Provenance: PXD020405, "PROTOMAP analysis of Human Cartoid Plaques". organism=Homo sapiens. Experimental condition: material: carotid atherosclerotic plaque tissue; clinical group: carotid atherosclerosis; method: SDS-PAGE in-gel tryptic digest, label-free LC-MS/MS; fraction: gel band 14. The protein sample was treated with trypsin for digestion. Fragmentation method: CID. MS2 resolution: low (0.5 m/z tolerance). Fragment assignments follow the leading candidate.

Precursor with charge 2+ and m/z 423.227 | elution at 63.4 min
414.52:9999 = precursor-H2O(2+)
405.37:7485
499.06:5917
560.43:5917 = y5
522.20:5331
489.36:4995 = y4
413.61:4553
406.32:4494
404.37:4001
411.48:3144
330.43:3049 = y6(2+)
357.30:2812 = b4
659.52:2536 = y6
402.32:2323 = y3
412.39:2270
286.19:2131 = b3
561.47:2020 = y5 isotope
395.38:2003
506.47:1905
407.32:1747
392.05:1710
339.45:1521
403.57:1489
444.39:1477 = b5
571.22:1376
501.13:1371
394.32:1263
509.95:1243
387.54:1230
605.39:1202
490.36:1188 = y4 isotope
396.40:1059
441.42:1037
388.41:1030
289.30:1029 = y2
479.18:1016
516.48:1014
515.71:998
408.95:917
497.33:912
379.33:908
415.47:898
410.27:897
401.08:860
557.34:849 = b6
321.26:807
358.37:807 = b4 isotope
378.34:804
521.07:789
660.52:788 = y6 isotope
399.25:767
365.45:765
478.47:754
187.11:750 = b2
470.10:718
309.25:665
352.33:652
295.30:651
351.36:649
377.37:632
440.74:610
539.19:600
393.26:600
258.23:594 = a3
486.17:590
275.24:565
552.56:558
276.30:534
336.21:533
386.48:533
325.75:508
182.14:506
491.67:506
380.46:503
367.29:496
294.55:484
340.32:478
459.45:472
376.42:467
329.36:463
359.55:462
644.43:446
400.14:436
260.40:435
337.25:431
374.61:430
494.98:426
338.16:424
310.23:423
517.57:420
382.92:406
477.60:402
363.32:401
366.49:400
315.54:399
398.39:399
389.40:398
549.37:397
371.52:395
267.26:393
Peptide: ADVASLNR
Reliability: very strong
Runners-up: none in contention
PTMs: none | Chemical formula: C34H60N12O13 | Calculated mass: 844.4403 Da | Share of listed intensity explained: 32% | Backbone bonds with an ion: 5 of 7 | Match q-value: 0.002 | Residues the ladder does not order: A1-D2, N7-R8